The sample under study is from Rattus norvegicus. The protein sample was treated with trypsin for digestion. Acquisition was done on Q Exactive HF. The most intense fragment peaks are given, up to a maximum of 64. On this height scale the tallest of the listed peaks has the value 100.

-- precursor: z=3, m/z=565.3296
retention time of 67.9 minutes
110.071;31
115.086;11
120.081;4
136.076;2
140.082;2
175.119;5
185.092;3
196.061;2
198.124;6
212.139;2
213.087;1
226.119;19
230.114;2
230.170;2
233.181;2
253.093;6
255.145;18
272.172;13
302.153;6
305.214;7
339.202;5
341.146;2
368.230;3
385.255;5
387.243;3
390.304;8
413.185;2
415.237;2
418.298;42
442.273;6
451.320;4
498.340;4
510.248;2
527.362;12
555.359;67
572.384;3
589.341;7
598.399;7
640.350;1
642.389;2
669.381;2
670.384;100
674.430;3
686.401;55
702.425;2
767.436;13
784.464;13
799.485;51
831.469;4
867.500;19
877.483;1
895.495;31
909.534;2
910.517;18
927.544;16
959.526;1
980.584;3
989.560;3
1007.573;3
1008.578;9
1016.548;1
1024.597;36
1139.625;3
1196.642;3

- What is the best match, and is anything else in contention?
  (tmtpro)-LHDPQLMGIIPR
Conf.: secure

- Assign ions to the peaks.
  y1+ at 175.12, y2+ at 272.17, y3+ at 385.26, y4+ at 498.34, y6+ at 686.40, y7+ at 799.49, y8+ at 927.54, y9+ at 1024.60, b1+ at 418.30, b2+ at 555.36, b3+ at 670.38, b4+ at 767.44, b5+ at 895.50, b6+ at 1008.58, b7+ at 1139.63, b8+ at 1196.64, y2-NH3+ at 255.15, y3-NH3+ at 368.23, y6-NH3+ at 669.38, y8-NH3+ at 910.52, y9-NH3+ at 1007.57, b5-H2O+ at 877.48, a1+ at 390.30, a2+ at 527.36, a3+ at 642.39, a5+ at 867.50, a6+ at 980.58, internal-DP-CO at 185.09, internal-PQ-CO at 198.12, internal-DP at 213.09, internal-PQ at 226.12, internal-HD at 253.09, internal-LMG at 302.15, internal-PQL at 339.20, internal-DPQ at 341.15, internal-LMGI at 415.24, internal-PQLMGI at 640.35, imm H at 110.07, tag ion at 305.21

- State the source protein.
  Kinesin heavy chain isoform 5A (Kif5a, Q6QLM7), residues 100 to 111 (shared; other genes: 1).

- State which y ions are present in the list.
  y1, y2, y3, y4, y6, y7, y8 and y9.

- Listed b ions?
  b1, b2, b3, b4, b5, b6, b7 and b8.

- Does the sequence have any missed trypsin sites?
  Zero missed sites.